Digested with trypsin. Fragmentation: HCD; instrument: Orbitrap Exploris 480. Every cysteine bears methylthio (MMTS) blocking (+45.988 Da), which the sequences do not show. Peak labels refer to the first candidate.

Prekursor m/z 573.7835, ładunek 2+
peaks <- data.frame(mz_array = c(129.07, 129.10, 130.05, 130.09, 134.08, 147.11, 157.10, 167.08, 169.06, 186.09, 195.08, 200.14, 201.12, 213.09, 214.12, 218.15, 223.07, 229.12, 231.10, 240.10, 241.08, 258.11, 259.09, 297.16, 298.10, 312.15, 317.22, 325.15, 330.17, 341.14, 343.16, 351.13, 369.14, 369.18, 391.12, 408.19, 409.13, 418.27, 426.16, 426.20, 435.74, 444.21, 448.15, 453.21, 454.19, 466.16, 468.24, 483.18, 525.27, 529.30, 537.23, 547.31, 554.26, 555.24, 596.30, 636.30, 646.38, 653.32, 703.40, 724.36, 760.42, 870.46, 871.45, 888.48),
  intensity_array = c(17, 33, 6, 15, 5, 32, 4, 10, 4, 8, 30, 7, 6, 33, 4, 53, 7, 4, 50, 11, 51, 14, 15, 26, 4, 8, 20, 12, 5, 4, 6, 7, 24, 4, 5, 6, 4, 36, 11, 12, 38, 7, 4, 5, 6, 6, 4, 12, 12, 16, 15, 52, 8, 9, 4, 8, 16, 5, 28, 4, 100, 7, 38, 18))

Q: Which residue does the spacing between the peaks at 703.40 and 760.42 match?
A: The match is glycine (G): gap 57.02, residue mass 57.02.

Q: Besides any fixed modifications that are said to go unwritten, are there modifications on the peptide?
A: No modification to report.

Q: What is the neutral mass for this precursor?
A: First m/z − 1.00728, then × 2: 1145.552 Da.

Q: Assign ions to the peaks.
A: y1-H2O = 129.10 | y1-NH3 = 130.09 | y1 = 147.11 | internal-GV = 157.10 | internal-QG = 186.09 | y2-H2O = 200.14 | y2-NH3 = 201.12 | internal-GGV = 214.12 | y2 = 218.15 | internal-VE = 229.12 | a2 = 231.10 | internal-EQ-H2O = 240.10 | b2-H2O = 241.08 | internal-EQ = 258.11 | b2 = 259.09 | internal-VET-H2O = 312.15 | y3 = 317.22 | internal-VET = 330.17 | internal-GGVE = 343.16 | b3-H2O = 369.14 | y4 = 418.27 | b4-H2O = 426.16 | y9-H2O^2 = 435.74 | b5-H2O = 483.18 | y5-H2O = 529.30 | y5 = 547.31 | y6 = 646.38 | y7 = 703.40 | y8 = 760.42 | y9-H2O = 870.46 | y9-NH3 = 871.45 | y9 = 888.48

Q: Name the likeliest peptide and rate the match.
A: EEQGGVETVAK
Estimated confidence: very strong, 99%

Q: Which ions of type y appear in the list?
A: y1, y2, y3, y4, y5, y6, y7, y8 and y9.

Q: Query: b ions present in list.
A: b2.

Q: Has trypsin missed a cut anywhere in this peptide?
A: None were missed.